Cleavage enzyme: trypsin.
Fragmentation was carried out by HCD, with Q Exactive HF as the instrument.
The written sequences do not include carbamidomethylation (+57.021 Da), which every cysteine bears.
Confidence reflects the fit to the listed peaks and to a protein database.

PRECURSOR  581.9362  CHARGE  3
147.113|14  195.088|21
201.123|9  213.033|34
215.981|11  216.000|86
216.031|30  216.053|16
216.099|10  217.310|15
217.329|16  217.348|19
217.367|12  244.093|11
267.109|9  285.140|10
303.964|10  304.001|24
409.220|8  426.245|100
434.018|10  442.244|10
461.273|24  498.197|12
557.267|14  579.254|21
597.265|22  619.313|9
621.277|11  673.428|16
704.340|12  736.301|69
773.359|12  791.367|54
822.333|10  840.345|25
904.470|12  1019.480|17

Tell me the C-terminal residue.
Lysine (K).

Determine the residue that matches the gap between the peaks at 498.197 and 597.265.
Gap of 99.068 observed, consistent with residue mass 99.068 for valine (V).

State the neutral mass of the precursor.
Multiplying (m/z − 1.00728) by 3 gives a neutral mass of 1742.787 Da.

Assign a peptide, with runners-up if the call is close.
GHTDSVQDISFDHTGK [0.99]

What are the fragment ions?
{"147.113": "y_1", "195.088": "b_2", "442.244": "y_4", "498.197": "b_5", "557.267": "y_5", "579.254": "b_6-H2O", "597.265": "b_6", "704.340": "y_6", "773.359": "y_7-H2O", "791.367": "y_7", "822.333": "b_8-H2O", "840.345": "b_8", "904.470": "y_8", "1019.480": "y_9"}

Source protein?
Lissencephaly-1 homolog A (pafah1b1a, Q7T394), residues 148 to 163.

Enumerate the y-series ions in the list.
y1, y4, y5, y6, y7, y8 and y9.